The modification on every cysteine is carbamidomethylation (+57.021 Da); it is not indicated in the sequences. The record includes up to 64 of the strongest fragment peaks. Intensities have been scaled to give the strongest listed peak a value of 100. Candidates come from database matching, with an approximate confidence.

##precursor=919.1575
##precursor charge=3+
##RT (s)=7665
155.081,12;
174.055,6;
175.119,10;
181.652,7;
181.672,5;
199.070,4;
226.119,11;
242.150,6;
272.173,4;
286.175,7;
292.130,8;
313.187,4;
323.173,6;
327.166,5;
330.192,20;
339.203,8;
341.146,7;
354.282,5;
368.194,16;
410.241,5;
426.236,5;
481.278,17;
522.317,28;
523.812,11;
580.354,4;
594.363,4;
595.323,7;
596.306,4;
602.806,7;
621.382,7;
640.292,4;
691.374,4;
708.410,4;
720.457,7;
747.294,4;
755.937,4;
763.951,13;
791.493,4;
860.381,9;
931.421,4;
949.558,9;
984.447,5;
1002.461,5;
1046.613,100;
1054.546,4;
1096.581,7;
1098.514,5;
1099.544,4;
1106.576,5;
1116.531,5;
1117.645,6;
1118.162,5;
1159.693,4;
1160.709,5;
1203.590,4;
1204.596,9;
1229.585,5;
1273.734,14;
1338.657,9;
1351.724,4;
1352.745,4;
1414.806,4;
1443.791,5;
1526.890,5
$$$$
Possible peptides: {"TW(+3.99)DDPQIAALNPGVNLPGTAVVPLHR": 0.90}
Modified residues: oxidation to kynurenine on W2
Chemical formula: C123H195N35O37
Backbone bonds with an ion: 16 of 25
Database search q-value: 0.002
From protein: Phosphate-binding protein PstS 1 (pstS1, P9WGU1)
Organism: Mycobacterium tuberculosis
Measured neutral mass: 2754.451 Da
Annotation:
m/z 155.08: PG internal
m/z 175.12: y1
m/z 226.12: PQ internal
m/z 242.15: QI internal
m/z 292.13: b2
m/z 313.19: QIA internal
m/z 327.17: PGTA internal
m/z 339.20: PQI internal
m/z 341.15: DPQ internal
m/z 368.19: NPGV internal
m/z 410.24: PQIA internal
m/z 426.24: PGTAV internal
m/z 481.28: PQIAA internal
m/z 522.32: y4
m/z 523.81: y10^2
m/z 580.35: y11^2
m/z 594.36: PQIAAL internal
m/z 621.38: y5
m/z 720.46: y6
m/z 747.29: b6
m/z 763.95: y15^2
m/z 791.49: y7
m/z 860.38: b7
m/z 931.42: b8
m/z 949.56: y9
m/z 984.45: b9-H2O
m/z 1002.46: b9
m/z 1046.61: y10
m/z 1098.51: b10-NH3
m/z 1117.65: y22^2
m/z 1159.69: y11
m/z 1229.59: b11
m/z 1273.73: y12
m/z 1526.89: y15

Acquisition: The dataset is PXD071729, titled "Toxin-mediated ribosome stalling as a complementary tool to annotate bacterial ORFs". Sample source (organism): Mycobacterium tuberculosis H37Rv. Protein cleavage by trypsin. These spectra were measured on Orbitrap Eclipse.